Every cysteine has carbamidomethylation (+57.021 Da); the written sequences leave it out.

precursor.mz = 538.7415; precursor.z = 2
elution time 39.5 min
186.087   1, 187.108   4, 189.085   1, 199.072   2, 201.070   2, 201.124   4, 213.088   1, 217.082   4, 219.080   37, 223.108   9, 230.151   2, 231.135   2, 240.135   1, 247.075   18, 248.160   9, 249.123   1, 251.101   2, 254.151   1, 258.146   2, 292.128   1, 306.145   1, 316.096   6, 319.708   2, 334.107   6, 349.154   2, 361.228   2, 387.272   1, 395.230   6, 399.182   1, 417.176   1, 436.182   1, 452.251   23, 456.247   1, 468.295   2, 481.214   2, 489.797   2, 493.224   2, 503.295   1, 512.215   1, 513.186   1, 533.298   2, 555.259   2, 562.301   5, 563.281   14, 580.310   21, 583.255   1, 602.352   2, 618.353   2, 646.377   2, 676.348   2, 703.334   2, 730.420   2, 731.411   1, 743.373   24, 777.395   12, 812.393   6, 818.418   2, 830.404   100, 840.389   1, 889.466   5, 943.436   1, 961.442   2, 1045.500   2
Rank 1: N[+0.9840]MSYQGFTK (99%)
Elemental formula: C47H69N11O16S | Theoretical neutral mass: 1075.4644 Da | Error: +3.7 ppm | Share of listed intensity explained: 79% | Bond coverage: 7 of 8 | From protein: Leucine--tRNA ligase, cytoplasmic (LARS1, Q9P2J5) | Protein positions: 333-341 | Precursor neutral mass: 1075.468 Da
Annotation: 248.160 y2 | 395.230 y3 | 452.251 y4 | 580.310 y5 | 743.373 y6 | 830.404 y7 | 961.442 y8 | 247.075 b2 | 334.107 b3 | 230.151 y2-H2O | 231.135 y2-NH3 | 562.301 y5-H2O | 563.281 y5-NH3 | 812.393 y7-H2O | 943.436 y8-H2O | 316.096 b3-H2O | 219.080 a2 | 186.087 internal QG | 223.108 internal SY-CO | 249.123 internal FT | 251.101 internal SY | 292.128 internal YQ | 306.145 internal GFT | 349.154 internal YQG | 436.182 internal SYQG

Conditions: Taxonomy: Homo sapiens. Experimental condition: run type: fraction series; material: cell lysate tryptic digest; method: 2D SCX-RP UHPLC-MS/MS, short gradients; fraction: SCX 5 mM salt step. The proteins had been digested by trypsin. MS/MS fragmentation: HCD.